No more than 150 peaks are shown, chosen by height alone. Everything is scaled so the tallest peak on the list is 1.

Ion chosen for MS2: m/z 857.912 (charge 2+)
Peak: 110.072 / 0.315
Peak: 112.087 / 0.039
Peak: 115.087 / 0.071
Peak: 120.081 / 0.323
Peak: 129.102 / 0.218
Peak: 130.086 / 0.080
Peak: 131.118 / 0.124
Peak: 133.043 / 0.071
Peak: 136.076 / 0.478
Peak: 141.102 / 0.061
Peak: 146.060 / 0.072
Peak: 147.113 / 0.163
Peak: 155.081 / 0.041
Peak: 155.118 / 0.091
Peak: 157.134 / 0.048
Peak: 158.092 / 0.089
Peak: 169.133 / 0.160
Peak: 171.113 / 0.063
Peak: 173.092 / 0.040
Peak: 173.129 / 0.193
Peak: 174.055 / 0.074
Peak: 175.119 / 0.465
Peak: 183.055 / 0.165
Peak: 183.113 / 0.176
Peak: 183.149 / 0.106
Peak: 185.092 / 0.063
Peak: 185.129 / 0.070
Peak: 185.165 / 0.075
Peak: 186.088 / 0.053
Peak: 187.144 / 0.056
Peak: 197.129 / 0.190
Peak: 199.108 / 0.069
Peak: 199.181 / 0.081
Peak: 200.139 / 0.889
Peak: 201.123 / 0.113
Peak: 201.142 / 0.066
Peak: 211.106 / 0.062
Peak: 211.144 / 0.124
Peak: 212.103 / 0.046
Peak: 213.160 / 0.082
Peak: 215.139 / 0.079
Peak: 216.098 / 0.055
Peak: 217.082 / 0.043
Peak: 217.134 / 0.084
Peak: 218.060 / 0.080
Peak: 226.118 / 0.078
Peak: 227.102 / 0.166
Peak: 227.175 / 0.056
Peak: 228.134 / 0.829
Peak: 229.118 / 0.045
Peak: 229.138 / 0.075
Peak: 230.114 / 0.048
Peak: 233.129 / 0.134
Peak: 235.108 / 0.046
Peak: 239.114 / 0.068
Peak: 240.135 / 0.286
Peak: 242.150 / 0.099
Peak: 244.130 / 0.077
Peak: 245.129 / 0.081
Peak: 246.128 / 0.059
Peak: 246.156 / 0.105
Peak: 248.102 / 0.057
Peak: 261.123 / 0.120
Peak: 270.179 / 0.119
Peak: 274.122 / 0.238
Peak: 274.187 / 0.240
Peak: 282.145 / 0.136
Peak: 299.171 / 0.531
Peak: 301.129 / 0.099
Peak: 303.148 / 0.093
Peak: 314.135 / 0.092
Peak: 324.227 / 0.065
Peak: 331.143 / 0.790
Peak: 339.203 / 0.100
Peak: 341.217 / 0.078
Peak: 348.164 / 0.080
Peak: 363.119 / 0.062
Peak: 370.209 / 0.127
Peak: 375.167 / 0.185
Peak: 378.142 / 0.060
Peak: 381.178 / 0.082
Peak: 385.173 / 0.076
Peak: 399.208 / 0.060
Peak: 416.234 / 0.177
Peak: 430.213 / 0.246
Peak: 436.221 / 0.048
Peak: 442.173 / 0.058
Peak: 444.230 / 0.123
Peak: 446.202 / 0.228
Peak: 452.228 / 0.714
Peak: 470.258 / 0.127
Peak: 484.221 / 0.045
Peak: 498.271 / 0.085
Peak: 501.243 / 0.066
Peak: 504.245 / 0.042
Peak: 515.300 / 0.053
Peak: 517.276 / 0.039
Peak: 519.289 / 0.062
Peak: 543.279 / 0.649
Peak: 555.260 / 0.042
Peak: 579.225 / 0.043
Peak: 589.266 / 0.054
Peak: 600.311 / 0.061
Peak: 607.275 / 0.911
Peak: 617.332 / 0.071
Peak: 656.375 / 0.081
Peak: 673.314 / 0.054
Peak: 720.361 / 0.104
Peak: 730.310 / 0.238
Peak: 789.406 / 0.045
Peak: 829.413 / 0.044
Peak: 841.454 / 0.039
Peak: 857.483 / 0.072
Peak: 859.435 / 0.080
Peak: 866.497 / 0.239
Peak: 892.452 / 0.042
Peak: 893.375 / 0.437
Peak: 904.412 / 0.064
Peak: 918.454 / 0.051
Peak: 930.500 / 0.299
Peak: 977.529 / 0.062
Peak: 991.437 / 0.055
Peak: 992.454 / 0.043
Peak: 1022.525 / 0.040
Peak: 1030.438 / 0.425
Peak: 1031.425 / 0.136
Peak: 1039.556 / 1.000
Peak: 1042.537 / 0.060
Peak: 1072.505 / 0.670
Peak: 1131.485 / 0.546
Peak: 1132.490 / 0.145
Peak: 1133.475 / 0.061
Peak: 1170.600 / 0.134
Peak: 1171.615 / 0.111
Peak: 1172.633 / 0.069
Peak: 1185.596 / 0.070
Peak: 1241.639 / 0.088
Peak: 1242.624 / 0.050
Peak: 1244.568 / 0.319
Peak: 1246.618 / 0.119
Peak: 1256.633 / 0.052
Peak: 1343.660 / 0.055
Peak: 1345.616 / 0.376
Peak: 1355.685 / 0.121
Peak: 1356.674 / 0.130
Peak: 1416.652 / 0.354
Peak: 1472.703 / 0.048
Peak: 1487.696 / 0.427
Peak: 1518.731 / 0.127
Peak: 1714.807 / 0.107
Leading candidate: NLAATLTHYYDSW[Trp->Kynurenin]R
Estimated confidence: probable
Mods: oxidation to kynurenine on W13
Backbone bonds with an ion: 10 of 13
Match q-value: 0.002
Measured neutral mass: 1713.809 Da
Matched peaks: 175.119 = y1, 452.228 = y3, 730.310 = y5, 893.375 = y6, 1030.438 = y7, 1131.485 = y8, 1244.568 = y9, 1345.616 = y10, 673.314 = y10²⁺, 1416.652 = y11, 1487.696 = y12, 228.134 = b2, 299.171 = b3, 370.209 = b4, 158.092 = y1-NH3, 348.164 = y2-NH3, 211.106 = b2-NH3, 282.145 = b3-NH3, 200.139 = a2, 1714.807 = precursor, 226.118 = internal AAT-H2O, 244.130 = internal AAT, 110.072 = Imm-H, 112.087 = Imm-R-NH3, 136.076 = Imm-Y, 201.142 = a2 isotope, 229.138 = b2 isotope, 1132.490 = y8 isotope

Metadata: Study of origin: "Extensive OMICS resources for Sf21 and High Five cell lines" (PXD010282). Species listed for the study: Spodoptera frugiperda and Trichoplusia ni. Sample details: strain: Sf21; material: cells; extract: tryptic peptides, high pH reversed-phase prefractionated; method: MaxQuant Andromeda peak list, HCD FTMS. enzyme=trypsin. The software merged each recognised isotope cluster into one peak at charge 1.